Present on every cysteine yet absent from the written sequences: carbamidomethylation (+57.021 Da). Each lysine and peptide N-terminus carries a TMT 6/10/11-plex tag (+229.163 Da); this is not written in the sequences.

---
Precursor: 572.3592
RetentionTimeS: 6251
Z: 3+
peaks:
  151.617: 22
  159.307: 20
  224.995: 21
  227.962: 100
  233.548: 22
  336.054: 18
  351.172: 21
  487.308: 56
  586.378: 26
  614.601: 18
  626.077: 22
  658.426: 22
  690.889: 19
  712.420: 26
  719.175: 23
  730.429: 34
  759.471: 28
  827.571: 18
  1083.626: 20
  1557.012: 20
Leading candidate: SAVVGSIITSLGILR
Confidence in the match: 0.90
Other contenders: n/a
PTMs: only the fixed ones | Calculated monoisotopic mass: 1714.0556 Da | Neutral mass: 1714.056 Da | Residues whose order the peaks leave open: S1-V3, G5-S6, S10-R15
Fragment annotation: 487.308: b3, 730.429: b6, 759.471: y7, 712.420: b6-H2O, 586.378: b4, 658.426: y6

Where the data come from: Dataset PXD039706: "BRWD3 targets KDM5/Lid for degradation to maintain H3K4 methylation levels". The sample was obtained from Drosophila melanogaster. Sample details: material: embryos; time: 18-24 h after egg laying; extract: anti-HA immunoprecipitation; mixed conditions: BRWD3-HA IP and Oregon-R control IP, 3 replicates each. Enzyme used for proteolysis: trypsin. The instrument was Orbitrap Fusion, and the fragmentation method was HCD.